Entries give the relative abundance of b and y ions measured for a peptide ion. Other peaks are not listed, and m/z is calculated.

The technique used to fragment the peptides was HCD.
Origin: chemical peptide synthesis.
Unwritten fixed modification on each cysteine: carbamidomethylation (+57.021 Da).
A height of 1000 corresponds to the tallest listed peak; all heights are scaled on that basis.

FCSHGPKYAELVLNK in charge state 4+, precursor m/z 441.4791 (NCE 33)
147.1128, 516 [y1]; 237.1577, 59 [y4^2+]; 261.1557, 748 [y2]; 266.6023, 83 [b4^2+]
272.1270, 36 [b7^3+]; 308.1064, 158 [b2]; 374.2398, 1000 [y3]; 393.1747, 42 [b10^3+]
407.6869, 58 [b7^2+]; 473.3082, 537 [y4]; 489.2185, 76 [b8^2+]; 524.7371, 145 [b9^2+]
532.1973, 79 [b4]; 539.2802, 39 [y14^3+]; 586.3923, 153 [y5]; 589.2584, 286 [b10^2+]
645.8004, 92 [b11^2+]; 686.2715, 30 [b6]; 715.4349, 63 [y6]; 786.4720, 45 [y7]
814.3665, 88 [b7]; 1177.5095, 57 [b10]

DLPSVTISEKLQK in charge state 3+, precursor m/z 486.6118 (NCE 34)
147.1128, 1000 [y1]; 229.1183, 422 [b2]; 275.1714, 104 [y2]; 366.7162, 61 [y6^2+]
388.2554, 77 [y3]; 413.2031, 18 [b4]; 423.2582, 92 [y7^2+]; 473.7820, 148 [y8^2+]
512.2715, 21 [b5]; 516.3504, 70 [y4]; 523.3162, 81 [y9^2+]; 566.8323, 175 [y10^2+]
615.3586, 406 [y11^2+]; 645.3930, 86 [y5]; 732.4250, 269 [y6]; 845.5091, 90 [y7]
946.5568, 169 [y8]; 1045.6252, 35 [y9]; 1132.6572, 44 [y10]

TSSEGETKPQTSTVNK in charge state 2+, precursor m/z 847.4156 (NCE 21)
147.1128, 145 [y1]; 261.1557, 390 [y2]; 360.2242, 103 [y3]; 548.3038, 101 [y5]
591.2256, 164 [b6]; 645.3384, 381 [y12^2+]; 649.3515, 102 [y6]; 692.2733, 218 [b7]
709.8597, 114 [y13^2+]; 753.3757, 324 [y14^2+]; 774.3629, 195 [b15^2+]; 820.3683, 548 [b8]
874.4629, 1000 [y8]; 1002.5579, 174 [y9]; 1103.6055, 254 [y10]; 1433.6754, 285 [b14]

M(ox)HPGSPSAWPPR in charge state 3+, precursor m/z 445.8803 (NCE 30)
175.1190, 373 [y1]; 185.1159, 126 [y3^2+]; 272.1717, 172 [y2]; 285.1016, 51 [b2]
369.2245, 1000 [y3]; 526.2078, 157 [b5]; 555.3038, 387 [y4]; 626.3409, 208 [y5]
710.2927, 48 [b7]; 713.3729, 64 [y6]; 781.3298, 280 [b8]

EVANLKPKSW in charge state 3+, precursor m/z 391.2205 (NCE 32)
205.0972, 317 [y1]; 229.1183, 12 [b2]; 259.1421, 20 [y4^2+]; 292.1292, 274 [y2]
323.1896, 43 [y5^2+]; 379.7316, 75 [y6^2+]; 420.2242, 143 [y3]; 436.7531, 201 [y7^2+]
440.7662, 12 [b8^2+]; 472.2716, 517 [y8^2+]; 517.2769, 1000 [y4]; 521.8058, 17 [y9^2+]
645.3719, 310 [y5]; 758.4559, 141 [y6]; 872.4988, 25 [y7]

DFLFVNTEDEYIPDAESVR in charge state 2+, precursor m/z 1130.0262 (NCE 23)
175.1190, 25 [y1]; 263.1026, 10 [b2]; 361.2194, 53 [y3]; 376.1867, 102 [b3]
490.2620, 37 [y4]; 523.2551, 103 [b4]; 561.2991, 38 [y5]; 622.3235, 102 [b5]
736.3665, 10 [b6]; 773.3788, 1000 [y7]; 837.4141, 48 [b7]; 868.9023, 15 [y15^2+]
886.4629, 172 [y8]; 942.4365, 53 [y16^2+]; 966.4567, 29 [b8]; 998.9786, 36 [y17^2+]
1049.5262, 80 [y9]; 1081.4836, 23 [b9]; 1210.5262, 45 [b10]; 1293.5957, 71 [y11]
1373.5896, 106 [b11]; 1422.6383, 51 [y12]; 1486.6737, 161 [b12]; 1523.6860, 33 [y13]
1637.7289, 52 [y14]; 1736.7974, 13 [y15]

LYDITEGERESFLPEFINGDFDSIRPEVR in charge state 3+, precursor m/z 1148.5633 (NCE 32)
175.1190, 259 [y1]; 274.1874, 683 [y2]; 277.1547, 63 [b2]; 385.2376, 63 [y6^2+]
392.1816, 259 [b3]; 428.7536, 1000 [y7^2+]; 500.2827, 267 [y4]; 559.8013, 925 [y9^2+]
645.8255, 97 [y11^2+]; 702.8469, 72 [y12^2+]; 759.3890, 81 [y13^2+]; 832.9232, 196 [y14^2+]
945.9709, 162 [y16^2+]; 1002.5129, 81 [y17^2+]; 1119.5631, 109 [y19^2+]; 1184.0845, 89 [y20^2+]
1440.6642, 99 [b12]; 1472.7036, 132 [b25^2+]; 1553.7482, 256 [b13]; 1585.7513, 251 [b27^2+]

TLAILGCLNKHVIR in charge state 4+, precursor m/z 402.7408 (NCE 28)
175.1190, 63 [y1]; 194.1394, 4 [y3^2+]; 215.1390, 120 [b2]; 262.6688, 13 [y4^2+]
286.1761, 42 [b3]; 288.2030, 45 [y2]; 326.7163, 5 [y5^2+]; 347.1992, 36 [y8^3+]
366.2063, 26 [y9^3+]; 383.7378, 19 [y6^2+]; 387.2714, 49 [y3]; 399.2602, 15 [b4]
403.9010, 126 [y10^3+]; 440.2798, 46 [y7^2+]; 441.5957, 46 [y11^3+]; 465.2747, 39 [y12^3+]
502.9694, 3 [y13^3+]; 520.2951, 107 [y8^2+]; 524.3303, 123 [y4]; 548.8058, 623 [y9^2+]
605.3479, 1000 [y10^2+]; 652.4253, 35 [y5]; 661.8899, 83 [y11^2+]; 697.4084, 38 [y12^2+]
766.4683, 60 [y6]; 879.5523, 38 [y7]; 1039.5829, 4 [y8]; 1096.6044, 10 [y9]

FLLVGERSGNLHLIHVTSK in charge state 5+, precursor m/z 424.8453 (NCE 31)
147.1128, 469 [y1]; 217.6341, 31 [y4^2+]; 234.1448, 722 [y2]; 261.1598, 438 [b2]
286.1635, 103 [y5^2+]; 312.1871, 29 [y8^3+]; 335.1925, 787 [y3]; 342.7056, 57 [y6^2+]
374.2438, 28 [b3]; 399.2476, 87 [y7^2+]; 434.2609, 383 [y4]; 467.7771, 284 [y8^2+]
487.9477, 28 [y13^3+]; 524.3191, 28 [y9^2+]; 530.9619, 28 [y14^3+]; 537.2905, 16 [b10^2+]
549.9691, 1000 [y15^3+]; 571.3198, 578 [y5]; 582.9918, 882 [y16^3+]; 593.8326, 225 [b11^2+]
609.8513, 13 [y11^2+]; 620.6865, 129 [y17^3+]; 653.3673, 31 [y12^2+]; 684.4039, 602 [y6]
797.4880, 500 [y7]; 824.4499, 97 [y15^2+]; 934.5469, 90 [y8]; 1073.5739, 9 [b10]
1186.6578, 12 [b11]